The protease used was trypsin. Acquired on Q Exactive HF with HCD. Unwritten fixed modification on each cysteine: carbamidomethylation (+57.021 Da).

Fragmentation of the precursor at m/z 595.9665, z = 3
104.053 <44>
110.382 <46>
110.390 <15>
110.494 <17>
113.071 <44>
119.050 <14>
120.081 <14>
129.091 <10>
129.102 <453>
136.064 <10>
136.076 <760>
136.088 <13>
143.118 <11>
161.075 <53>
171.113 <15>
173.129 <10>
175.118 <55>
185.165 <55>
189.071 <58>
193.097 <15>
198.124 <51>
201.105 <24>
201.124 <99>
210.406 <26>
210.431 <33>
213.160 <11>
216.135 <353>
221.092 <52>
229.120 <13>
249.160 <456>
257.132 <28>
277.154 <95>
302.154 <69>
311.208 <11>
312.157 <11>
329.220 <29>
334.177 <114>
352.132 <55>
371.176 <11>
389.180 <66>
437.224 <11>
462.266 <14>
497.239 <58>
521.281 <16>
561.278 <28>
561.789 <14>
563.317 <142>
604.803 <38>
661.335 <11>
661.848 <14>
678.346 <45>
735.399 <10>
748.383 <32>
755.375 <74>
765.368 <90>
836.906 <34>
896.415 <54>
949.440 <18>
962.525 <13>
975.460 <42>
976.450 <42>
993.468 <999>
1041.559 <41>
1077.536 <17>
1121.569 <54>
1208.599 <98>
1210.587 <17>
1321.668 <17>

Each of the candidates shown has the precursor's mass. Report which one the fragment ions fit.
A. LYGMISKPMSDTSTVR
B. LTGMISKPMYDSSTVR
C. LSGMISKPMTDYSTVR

Candidate A, LYGMISKPMSDTSTVR. Counting the matched b and y ions gives 18 for A, 4 for B and 5 for C.

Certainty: 0.99
Assignments: 104.053 is imm. M; 136.076 is imm. Y; 161.075 is internal GM-CO; 173.129 is internal IS-CO; 175.118 is y(1); 189.071 is internal GM; 193.097 is internal YG-CO; 198.124 is internal SK-H2O; 201.124 is internal IS; 216.135 is internal SK; 221.092 is internal YG; 249.160 is a(2); 277.154 is b(2); 302.154 is internal GMI; 311.208 is internal ISK-H2O; 329.220 is internal ISK; 334.177 is b(3); 352.132 is internal YGM; 437.224 is b(8)-NH3^2; 462.266 is y(4); 497.239 is y(9)^2; 561.278 is y(10)^2; 563.317 is y(5); 604.803 is y(11)^2; 661.335 is y(12)^2; 678.346 is y(6); 755.375 is y(14)^2; 765.368 is y(7); 836.906 is y(15)^2; 896.415 is y(8); 975.460 is y(9)-H2O; 976.450 is y(9)-NH3; 993.468 is y(9); 1121.569 is y(10); 1208.599 is y(11); 1321.668 is y(12)